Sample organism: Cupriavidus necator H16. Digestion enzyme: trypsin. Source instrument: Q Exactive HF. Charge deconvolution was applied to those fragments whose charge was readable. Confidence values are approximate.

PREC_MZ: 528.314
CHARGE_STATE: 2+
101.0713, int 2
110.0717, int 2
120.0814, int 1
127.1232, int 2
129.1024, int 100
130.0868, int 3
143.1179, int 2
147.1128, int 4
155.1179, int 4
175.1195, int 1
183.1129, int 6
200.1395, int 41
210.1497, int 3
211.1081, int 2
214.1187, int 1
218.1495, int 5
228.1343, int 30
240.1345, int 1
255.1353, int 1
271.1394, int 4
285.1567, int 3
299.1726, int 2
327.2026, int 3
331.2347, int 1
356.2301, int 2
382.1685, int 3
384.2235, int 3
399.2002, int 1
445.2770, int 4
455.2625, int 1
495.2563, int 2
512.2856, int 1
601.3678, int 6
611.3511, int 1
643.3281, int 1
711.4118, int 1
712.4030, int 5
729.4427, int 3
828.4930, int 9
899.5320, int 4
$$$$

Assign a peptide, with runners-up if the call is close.
1. (+57.02)-VAVQGVNIAK 0.85

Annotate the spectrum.
immonium Q 101.07
a1 129.10
y1-NH3 130.09
y1 147.11
a2 200.14
int(VN) 214.12
y2 218.15
b2 228.13
int(GVN) 271.14
int(VQG) 285.16
int(AVQ) 299.17
b3 327.20
y3 331.23
int(VQGV) 384.22
int(QGVN) 399.20
y4 445.28
b4 455.26
b5-NH3 495.26
b5 512.29
y6 601.37
b6 611.35
y7-NH3 712.40
y8 828.49
y9 899.53